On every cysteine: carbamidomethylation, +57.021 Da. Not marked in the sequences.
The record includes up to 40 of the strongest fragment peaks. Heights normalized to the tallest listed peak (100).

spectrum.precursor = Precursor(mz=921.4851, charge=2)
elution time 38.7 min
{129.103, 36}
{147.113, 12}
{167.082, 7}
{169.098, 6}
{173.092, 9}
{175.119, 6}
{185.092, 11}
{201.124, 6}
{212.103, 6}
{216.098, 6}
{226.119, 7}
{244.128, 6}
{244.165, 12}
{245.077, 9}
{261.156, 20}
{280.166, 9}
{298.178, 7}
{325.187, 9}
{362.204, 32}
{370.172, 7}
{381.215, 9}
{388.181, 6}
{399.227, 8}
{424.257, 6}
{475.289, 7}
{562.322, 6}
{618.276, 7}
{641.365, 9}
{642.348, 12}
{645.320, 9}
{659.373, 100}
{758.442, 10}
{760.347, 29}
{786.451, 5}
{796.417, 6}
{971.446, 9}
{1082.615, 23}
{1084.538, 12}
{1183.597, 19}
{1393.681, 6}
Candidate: AASGTKEDPNLVPSITNK (99%)
PTMs: none; Chemical formula: C78H132N22O29; Calculated mass: 1840.9531 Da; Precursor mass error: +1.4 ppm; Bonds covered: 11 of 17; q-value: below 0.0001; Species: Felis catus; Measured neutral mass: 1840.956 Da
Peak assignments:
129.103 → y1-H2O
147.113 → y1
167.082 → int(PS-H2O)
185.092 → int(PS)
201.124 → int(SI)
212.103 → b3-H2O
216.098 → int(TN)
244.128 → y2-NH3
245.077 → int(ED)
261.156 → y2
280.166 → int(PSI-H2O)
298.178 → int(PSI)
325.187 → int(PNL)
362.204 → y3
370.172 → b5-H2O
388.181 → b5
399.227 → int(PSIT)
424.257 → int(PNLV)
475.289 → y4
562.322 → y5
641.365 → y6-H2O
642.348 → y6-NH3
645.320 → b7
659.373 → y6
758.442 → y7
760.347 → b8
971.446 → b10
1082.615 → y10
1084.538 → b11
1183.597 → b12

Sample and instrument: The biological material was derived from Felis catus. Sample details: material: brain tissue; health: healthy. Digestion protease: trypsin. The measurements used Q Exactive HF as the mass spectrometer and HCD for fragmentation.